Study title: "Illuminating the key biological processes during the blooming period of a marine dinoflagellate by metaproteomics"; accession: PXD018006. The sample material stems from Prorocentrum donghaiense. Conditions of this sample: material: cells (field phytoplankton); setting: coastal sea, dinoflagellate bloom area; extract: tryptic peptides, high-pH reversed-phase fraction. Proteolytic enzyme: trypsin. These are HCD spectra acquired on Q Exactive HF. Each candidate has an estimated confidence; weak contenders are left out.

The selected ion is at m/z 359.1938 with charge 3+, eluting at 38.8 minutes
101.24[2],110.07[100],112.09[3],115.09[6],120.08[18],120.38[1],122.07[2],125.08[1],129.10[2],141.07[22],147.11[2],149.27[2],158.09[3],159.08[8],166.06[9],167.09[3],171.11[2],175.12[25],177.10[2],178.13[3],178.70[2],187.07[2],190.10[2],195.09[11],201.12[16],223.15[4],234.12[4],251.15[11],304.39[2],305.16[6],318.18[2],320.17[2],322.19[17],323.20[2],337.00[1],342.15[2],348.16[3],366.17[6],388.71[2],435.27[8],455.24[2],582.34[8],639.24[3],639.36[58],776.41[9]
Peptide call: ADLHGFLFR (confident, 99%)
Elemental formula: C51H74N14O12
Mass error: -1.4 ppm
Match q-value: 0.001
Observed mass: 1074.560 Da
Residues whose order the peaks leave open: A1-D2
Peaks accounted for: imm(H) 110.07, imm(R-17) 112.09, imm(F) 120.08, y1-17 158.09, a2 159.08, int HG-28 167.09, y1 175.12, b2 187.07, int HG 195.09, int LH-28 223.15, int LH 251.15, y2-17 305.16, int GFL 318.18, y2 322.19, int HGF 342.15, int DLH 366.17, y6^2 388.71, y3 435.27, int LHGF 455.24, y4 582.34, y5 639.36, y6 776.41